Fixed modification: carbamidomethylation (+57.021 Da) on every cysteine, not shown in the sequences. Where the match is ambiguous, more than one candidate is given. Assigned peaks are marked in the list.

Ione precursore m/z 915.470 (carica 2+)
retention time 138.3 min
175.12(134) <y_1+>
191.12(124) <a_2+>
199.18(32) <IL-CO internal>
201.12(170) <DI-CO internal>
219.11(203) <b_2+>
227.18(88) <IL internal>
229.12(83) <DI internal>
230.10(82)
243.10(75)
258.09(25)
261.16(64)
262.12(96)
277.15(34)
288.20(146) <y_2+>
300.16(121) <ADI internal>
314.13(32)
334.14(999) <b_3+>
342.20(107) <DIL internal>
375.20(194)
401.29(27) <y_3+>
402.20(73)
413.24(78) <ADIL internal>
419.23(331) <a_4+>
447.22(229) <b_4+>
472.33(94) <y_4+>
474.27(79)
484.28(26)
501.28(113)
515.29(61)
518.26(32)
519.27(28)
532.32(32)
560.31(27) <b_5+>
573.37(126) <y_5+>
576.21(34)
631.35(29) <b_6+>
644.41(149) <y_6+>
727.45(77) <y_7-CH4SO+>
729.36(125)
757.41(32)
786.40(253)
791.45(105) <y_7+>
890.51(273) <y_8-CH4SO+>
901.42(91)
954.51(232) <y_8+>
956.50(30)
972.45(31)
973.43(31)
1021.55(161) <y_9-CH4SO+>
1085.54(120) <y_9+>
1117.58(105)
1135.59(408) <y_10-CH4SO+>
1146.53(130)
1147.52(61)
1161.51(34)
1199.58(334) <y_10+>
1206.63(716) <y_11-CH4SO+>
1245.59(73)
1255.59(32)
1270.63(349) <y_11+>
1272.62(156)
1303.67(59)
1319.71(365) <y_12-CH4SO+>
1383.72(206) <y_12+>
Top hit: FADILANMYM(ox)ATAILR (0.99)
Modifications: oxidation on M10
Formula: C82H132N20O23S2
Calculated monoisotopic mass: 1828.9216 Da
Bonds covered: 14 of 15
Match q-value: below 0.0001
From protein: Acyl-coenzyme A dehydrogenase (B9G79_08260, A0A1Z3N7Y6)
Location: 621-636
Species: Bdellovibrio bacteriovorus
Observed mass: 1828.925 Da
Further peaks fit a co-eluting peptide: NMITGAAQM(ox)DGAILVVSSADGPMPQTR, 3+, precursor 916.45. Ions: y_4+ = 501.28, y_7+ = 786.40, y_8+ = 901.42, y_9+ = 972.45, y_12+ = 1245.59

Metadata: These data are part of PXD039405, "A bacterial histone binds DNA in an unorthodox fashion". Sample details: organism: Bdellovibrio bacteriovorus; material: cells; extract: whole cell extract; method: Q Exactive, HCD, 120 min gradient. The enzyme used for digestion was trypsin. Acquired with HCD fragmentation.